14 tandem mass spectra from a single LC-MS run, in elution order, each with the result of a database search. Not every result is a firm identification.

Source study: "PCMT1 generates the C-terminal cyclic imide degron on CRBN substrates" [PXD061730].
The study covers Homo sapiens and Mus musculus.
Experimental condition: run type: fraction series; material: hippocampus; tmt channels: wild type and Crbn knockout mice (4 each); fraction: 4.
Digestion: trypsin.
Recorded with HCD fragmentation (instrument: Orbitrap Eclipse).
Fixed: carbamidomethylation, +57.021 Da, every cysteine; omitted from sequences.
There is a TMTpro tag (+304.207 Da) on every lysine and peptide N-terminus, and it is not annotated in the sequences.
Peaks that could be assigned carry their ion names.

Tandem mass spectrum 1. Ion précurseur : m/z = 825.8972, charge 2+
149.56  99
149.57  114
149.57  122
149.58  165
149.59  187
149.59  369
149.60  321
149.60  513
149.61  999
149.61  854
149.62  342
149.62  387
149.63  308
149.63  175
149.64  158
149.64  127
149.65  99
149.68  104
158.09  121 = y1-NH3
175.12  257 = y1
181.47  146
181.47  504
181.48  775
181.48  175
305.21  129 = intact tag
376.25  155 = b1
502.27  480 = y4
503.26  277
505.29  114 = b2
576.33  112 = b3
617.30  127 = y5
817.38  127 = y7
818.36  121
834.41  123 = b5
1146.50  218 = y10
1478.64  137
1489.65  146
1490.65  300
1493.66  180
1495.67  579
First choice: AEAQ[Deamidated]EAEDQQAR
Certainty: 0.98
Formula: C60[13C]7H108N18[15N]2O28

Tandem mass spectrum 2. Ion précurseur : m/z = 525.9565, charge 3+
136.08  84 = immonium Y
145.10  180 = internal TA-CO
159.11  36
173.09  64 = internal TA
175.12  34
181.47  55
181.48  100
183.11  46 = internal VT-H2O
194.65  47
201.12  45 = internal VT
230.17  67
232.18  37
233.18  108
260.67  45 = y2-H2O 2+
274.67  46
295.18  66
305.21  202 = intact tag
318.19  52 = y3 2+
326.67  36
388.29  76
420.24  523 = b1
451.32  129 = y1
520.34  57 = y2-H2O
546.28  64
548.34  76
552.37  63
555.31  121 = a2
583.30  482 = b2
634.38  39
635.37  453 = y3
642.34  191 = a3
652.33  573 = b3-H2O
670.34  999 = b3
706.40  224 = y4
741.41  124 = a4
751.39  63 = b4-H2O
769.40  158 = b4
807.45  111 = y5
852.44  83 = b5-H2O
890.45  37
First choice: DYSVTAN[Ammonia-loss]SK
Certainty: 0.75
Could also be: something unlisted, 0.25

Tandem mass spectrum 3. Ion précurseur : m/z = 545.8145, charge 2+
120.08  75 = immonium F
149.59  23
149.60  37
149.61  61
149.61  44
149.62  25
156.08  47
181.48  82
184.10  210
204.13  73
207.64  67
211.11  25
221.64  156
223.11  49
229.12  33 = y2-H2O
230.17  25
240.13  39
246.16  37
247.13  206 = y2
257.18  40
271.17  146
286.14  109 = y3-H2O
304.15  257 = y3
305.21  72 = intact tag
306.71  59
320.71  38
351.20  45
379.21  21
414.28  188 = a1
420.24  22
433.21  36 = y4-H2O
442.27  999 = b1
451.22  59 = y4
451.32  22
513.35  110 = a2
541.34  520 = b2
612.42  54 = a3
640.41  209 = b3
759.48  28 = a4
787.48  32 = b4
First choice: HVVFGEV
Certainty: 0.95
Formula: C45[13C]7H80N10[15N]2O13; Peptide ends: one end was not made by the enzyme

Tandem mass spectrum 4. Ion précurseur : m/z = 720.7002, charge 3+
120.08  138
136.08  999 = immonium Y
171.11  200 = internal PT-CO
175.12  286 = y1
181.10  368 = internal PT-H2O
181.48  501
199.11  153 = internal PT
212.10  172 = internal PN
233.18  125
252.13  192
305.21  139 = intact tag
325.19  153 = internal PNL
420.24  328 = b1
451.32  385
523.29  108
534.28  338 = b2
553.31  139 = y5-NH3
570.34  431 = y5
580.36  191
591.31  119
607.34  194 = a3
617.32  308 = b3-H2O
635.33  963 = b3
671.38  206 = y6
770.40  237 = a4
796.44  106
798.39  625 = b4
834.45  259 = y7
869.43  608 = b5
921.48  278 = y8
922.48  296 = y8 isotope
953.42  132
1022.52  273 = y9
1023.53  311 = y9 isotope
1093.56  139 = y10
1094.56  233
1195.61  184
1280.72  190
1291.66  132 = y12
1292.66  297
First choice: N[Deamidated]NTYAPTATSYTPNLAR
Certainty: 0.95
Could also be: NN[Deamidated]TYAPTATSYTPNLAR, 0.05
Formula: C88[13C]7H147N23[15N]2O32

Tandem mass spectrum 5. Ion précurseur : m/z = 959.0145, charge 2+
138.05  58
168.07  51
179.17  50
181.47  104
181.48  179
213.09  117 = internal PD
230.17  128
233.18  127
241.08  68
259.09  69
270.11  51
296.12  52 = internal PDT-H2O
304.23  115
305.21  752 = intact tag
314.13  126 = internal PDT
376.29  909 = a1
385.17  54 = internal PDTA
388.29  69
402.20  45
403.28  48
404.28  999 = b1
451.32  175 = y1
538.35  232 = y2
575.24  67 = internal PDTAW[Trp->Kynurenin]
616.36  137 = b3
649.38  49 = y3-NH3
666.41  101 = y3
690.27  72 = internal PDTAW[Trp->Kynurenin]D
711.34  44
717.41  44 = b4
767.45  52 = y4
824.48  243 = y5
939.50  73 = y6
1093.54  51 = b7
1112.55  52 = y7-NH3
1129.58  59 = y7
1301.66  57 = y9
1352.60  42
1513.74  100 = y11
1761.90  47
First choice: VPDTAW[Trp->Kynurenin]DGTQSK
Certainty: 0.90
Formula: C71[13C]14H135N17[15N]4O28; Protein match: Spectrin beta chain (Sptbn2, Q68FG2)

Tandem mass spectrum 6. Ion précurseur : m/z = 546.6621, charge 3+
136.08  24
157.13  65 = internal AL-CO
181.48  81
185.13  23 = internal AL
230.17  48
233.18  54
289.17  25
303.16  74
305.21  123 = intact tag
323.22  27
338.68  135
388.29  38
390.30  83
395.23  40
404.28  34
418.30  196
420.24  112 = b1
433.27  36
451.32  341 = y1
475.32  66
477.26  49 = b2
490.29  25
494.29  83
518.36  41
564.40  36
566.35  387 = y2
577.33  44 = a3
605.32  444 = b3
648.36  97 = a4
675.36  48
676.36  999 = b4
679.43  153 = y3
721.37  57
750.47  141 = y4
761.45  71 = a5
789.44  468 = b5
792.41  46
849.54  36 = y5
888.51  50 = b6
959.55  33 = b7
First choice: N[Deamidated]GQALVALDK
Certainty: 0.99
Formula: C60[13C]14H126N14[15N]4O22

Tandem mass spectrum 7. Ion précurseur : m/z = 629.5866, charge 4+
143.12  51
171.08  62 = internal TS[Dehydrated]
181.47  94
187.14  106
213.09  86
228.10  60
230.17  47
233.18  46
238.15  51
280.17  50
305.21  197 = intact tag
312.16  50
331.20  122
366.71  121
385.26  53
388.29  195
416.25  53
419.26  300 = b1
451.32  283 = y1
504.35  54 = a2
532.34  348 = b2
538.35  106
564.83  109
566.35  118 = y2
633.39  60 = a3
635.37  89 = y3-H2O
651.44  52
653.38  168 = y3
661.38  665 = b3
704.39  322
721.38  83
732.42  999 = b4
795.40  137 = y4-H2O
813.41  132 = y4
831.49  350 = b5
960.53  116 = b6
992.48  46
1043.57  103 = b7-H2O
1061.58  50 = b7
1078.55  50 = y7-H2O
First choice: NLEAVETLGSTS[Dehydrated]TICSDK
Certainty: 0.30
Could also be: NLEAVETLGSTST[Dehydrated]ICSDK, 0.25; NLEAVETLGS[Dehydrated]TSTICSDK, 0.15; NLEAVETLGST[Dehydrated]STICSDK, 0.10; something unlisted, 0.20

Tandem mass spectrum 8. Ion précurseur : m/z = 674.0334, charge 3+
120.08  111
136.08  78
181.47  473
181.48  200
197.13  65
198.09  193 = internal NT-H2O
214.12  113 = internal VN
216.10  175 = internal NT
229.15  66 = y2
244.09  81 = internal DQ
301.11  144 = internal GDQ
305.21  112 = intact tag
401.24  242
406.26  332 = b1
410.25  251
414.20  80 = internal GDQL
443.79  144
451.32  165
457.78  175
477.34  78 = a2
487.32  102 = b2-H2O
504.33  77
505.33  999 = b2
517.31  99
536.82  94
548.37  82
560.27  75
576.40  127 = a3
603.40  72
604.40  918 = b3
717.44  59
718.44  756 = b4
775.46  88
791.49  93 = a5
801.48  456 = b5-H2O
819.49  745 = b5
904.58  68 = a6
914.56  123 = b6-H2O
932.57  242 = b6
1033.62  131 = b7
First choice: TVVNTITGSTNVGDQLP
Certainty: 0.99
Formula: C80[13C]7H147N21[15N]2O31; Peptide ends: one end was not made by the enzyme

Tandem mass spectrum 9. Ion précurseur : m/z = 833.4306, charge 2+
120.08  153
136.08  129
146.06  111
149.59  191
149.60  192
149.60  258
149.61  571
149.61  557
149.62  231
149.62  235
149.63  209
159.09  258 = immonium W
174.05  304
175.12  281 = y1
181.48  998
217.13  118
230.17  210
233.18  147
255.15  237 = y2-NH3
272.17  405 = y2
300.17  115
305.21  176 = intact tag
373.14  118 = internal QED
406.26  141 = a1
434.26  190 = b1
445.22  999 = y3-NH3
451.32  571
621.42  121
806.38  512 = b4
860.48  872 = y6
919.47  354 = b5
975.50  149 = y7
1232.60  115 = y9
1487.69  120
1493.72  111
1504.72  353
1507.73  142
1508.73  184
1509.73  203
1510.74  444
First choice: EQEDLWVW[Trp->Kynurenin]PR
Certainty: 0.85
Could also be: EQEDLW[Trp->Kynurenin]VWPR, 0.05
Formula: C70[13C]7H113N17[15N]2O22; Protein match: Brevican core protein (Bcan, Q61361)

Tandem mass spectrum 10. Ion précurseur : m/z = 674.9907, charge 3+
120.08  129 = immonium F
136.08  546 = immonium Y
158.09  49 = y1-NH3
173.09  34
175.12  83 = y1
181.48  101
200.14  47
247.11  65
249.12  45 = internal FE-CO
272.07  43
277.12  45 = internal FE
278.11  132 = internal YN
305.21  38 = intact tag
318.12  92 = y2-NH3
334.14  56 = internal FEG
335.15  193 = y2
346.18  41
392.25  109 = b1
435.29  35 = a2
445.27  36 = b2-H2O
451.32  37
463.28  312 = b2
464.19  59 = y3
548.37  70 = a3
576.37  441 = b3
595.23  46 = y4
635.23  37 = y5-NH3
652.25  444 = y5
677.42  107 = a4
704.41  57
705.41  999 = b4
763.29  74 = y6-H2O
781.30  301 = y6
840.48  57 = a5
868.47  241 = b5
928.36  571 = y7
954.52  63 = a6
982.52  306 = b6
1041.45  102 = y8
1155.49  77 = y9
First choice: SALEYNIFEGMECR
Certainty: 0.99
Formula: C81[13C]7H136N20[15N]2O28S2; Protein match: Dihydropyrimidinase-related protein 2 (Dpysl2, O08553); Peptide ends: one end was not made by the enzyme

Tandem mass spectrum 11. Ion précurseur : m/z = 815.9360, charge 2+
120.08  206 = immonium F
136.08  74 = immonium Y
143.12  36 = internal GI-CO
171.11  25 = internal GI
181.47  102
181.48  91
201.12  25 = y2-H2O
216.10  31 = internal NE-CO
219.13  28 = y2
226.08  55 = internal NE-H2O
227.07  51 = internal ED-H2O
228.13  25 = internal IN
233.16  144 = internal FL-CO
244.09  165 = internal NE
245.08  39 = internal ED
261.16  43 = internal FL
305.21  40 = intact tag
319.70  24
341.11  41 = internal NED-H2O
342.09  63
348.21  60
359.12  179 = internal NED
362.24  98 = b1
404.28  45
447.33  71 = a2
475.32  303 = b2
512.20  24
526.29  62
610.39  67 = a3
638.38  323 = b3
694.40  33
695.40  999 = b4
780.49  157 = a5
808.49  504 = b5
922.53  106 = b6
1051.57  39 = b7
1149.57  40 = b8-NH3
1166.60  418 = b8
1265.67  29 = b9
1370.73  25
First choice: GLYGINEDVFLS
Certainty: 0.99
Formula: C69[13C]7H116N14[15N]2O23; Protein match: L-lactate dehydrogenase A chain (Ldha, P06151); Peptide ends: one end was not made by the enzyme

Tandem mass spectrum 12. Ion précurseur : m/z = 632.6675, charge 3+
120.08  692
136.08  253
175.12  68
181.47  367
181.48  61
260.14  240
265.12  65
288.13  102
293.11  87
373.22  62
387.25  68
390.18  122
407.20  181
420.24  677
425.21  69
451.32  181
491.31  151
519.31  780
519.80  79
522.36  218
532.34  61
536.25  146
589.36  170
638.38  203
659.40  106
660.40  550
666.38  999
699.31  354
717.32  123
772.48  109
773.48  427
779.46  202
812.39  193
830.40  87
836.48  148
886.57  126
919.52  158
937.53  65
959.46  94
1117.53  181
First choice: unidentified

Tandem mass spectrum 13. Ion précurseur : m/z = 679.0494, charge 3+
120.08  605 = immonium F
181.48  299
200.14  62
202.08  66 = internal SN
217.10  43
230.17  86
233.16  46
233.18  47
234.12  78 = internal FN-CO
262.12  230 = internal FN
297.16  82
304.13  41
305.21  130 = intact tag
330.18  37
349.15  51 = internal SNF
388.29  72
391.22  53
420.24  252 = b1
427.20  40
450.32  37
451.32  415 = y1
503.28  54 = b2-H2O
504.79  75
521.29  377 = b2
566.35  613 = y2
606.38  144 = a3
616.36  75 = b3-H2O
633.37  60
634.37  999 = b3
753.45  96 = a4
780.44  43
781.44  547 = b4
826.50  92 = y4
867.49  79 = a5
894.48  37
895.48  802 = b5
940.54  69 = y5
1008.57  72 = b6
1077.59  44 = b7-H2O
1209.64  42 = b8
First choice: N[Deamidated]TLFNLSNFLDK
Certainty: 0.99
Formula: C81[13C]14H149N17[15N]4O27

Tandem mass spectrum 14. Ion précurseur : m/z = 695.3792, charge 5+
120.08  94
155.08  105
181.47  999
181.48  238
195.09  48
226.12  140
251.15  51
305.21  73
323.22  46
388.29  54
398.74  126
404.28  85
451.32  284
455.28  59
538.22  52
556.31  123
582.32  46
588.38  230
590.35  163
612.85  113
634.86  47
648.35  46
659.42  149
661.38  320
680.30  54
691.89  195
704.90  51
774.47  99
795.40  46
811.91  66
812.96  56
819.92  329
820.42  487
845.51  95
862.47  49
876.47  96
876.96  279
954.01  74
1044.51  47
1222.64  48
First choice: unidentified